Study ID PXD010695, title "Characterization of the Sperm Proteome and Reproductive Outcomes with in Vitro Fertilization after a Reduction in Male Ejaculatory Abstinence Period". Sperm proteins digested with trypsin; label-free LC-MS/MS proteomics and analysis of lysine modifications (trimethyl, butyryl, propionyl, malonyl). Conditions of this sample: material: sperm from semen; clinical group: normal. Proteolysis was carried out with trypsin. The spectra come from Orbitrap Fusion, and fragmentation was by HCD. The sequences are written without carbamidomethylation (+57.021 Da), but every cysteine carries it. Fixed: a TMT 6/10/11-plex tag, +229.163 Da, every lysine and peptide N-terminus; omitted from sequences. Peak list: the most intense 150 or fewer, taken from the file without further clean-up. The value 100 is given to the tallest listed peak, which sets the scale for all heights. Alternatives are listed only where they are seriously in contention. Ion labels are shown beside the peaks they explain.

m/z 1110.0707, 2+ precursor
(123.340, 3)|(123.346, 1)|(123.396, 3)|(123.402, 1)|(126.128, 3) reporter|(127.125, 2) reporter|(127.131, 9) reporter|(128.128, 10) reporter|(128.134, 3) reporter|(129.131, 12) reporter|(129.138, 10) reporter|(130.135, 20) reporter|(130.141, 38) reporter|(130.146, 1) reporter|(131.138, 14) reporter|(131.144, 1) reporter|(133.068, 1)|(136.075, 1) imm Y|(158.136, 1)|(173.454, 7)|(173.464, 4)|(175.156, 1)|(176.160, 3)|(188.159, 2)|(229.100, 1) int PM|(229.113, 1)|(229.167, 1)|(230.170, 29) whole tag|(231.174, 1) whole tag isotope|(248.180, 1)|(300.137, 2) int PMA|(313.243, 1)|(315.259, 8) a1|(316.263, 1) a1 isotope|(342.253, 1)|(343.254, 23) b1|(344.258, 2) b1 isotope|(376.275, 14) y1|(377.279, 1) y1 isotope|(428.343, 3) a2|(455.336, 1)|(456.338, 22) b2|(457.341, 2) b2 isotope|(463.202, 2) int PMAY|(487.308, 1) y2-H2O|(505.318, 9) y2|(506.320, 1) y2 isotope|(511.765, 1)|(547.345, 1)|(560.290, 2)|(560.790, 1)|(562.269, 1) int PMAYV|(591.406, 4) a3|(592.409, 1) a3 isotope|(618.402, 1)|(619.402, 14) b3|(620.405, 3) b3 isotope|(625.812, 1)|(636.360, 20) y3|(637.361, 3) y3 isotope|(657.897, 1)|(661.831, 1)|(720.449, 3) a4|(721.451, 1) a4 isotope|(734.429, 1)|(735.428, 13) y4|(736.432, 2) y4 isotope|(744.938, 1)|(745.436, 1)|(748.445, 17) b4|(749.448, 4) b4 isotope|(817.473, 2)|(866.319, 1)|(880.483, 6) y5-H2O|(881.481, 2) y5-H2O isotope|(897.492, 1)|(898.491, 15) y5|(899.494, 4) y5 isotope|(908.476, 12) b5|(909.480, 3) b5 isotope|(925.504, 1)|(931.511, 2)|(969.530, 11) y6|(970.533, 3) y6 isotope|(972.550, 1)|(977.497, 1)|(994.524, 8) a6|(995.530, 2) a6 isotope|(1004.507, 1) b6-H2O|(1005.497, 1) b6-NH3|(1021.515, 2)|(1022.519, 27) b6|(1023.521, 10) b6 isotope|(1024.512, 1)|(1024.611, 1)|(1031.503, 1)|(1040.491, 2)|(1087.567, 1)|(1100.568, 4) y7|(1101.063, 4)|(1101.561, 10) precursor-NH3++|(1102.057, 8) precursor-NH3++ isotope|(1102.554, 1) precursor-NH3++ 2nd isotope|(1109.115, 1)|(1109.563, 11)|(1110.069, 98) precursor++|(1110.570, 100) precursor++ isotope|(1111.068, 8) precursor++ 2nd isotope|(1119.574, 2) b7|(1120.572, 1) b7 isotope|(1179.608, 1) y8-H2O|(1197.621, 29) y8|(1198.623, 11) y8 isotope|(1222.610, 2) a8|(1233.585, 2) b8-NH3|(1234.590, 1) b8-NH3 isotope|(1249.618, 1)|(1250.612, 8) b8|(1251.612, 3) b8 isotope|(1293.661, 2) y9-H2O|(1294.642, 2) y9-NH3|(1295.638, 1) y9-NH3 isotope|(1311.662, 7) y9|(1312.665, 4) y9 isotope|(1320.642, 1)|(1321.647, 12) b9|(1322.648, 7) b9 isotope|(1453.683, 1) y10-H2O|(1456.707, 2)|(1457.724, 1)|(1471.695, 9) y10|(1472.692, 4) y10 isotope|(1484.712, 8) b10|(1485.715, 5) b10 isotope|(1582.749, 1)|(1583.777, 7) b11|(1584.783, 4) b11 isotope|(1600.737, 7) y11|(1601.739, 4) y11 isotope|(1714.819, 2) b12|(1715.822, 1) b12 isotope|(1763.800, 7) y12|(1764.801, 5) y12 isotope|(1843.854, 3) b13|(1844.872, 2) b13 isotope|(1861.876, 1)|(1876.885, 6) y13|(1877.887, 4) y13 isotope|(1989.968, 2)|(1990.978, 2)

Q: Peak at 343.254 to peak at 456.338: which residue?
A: Taking the difference yields 113.084, in agreement with leucine or isoleucine (L/I), residue mass 113.084.

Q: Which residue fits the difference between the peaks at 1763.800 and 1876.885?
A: The gap is 113.085, which matches leucine or isoleucine (L/I), residue mass 113.084.

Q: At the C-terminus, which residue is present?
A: K, that is, lysine.

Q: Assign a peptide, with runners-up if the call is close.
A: LLYECNPMAYVMEK
P(correct): 99%
Also possible: n/a

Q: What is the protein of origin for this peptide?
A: Fructose-1,6-bisphosphatase 1 (FBP1, P09467), residues 278 to 291.